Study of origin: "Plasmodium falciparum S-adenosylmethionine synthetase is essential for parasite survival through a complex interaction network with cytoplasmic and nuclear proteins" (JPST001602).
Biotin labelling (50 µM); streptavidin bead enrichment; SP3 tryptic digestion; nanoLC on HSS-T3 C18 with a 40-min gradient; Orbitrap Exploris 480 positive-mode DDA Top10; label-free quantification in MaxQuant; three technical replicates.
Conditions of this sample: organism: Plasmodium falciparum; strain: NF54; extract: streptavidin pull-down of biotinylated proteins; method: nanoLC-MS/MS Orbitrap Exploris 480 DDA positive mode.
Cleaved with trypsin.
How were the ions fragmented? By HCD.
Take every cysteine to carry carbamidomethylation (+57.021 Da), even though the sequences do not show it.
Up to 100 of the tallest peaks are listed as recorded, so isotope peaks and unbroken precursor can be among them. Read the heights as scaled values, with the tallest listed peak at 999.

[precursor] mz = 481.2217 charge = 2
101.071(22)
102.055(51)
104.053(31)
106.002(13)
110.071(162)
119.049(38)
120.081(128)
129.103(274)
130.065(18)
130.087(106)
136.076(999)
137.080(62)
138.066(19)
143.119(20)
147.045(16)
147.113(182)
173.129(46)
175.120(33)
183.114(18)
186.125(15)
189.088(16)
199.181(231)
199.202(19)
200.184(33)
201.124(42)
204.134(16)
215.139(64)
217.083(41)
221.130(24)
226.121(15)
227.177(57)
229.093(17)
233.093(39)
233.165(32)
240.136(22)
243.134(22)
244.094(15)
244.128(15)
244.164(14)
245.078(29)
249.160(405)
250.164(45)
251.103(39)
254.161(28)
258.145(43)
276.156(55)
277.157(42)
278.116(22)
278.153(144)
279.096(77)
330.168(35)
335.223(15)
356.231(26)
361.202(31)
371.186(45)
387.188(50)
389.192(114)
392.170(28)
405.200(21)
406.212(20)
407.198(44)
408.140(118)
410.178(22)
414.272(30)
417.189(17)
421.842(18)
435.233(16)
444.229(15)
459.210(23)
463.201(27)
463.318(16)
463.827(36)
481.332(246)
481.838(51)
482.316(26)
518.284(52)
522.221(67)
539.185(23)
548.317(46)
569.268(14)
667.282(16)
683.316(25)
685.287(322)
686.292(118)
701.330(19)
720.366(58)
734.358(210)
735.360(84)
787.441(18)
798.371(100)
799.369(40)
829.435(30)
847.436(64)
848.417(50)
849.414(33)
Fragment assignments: 102.055: immonium E; 104.053: immonium M; 129.103: y1-18; 130.087: y1-17; 136.076: immonium Y; 137.080: immonium Y isotope; 147.113: y1; 217.083: int DE-28; 245.078: int DE; 249.160: a2; 250.164: a2 isotope; 251.103: int YD-28; 277.157: int IY; 278.153: y2; 279.096: int YD; 407.198: y3; 408.140: int YDE; 522.221: y4; 539.185: int YDEM; 667.282: y5-18; 685.287: y5; 686.292: y5 isotope; 798.371: y6; 799.369: y6 isotope
Candidate peptides:
  YIYDEMK (confidence 0.99)
Theoretical neutral mass: 960.4263 Da
Precursor mass error: +2.7 ppm
Intensity explained: 53%
Bond coverage: 6 of 6
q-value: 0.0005
Measured neutral mass: 960.429 Da
Residues the ladder does not order: none
Probable second peptide in the scan: LEGDIPYR (2+, m/z 481.75): 175.120: y1; 243.134: b2; 435.233: y3; 548.317: y4; 720.366: y6; 849.414: y7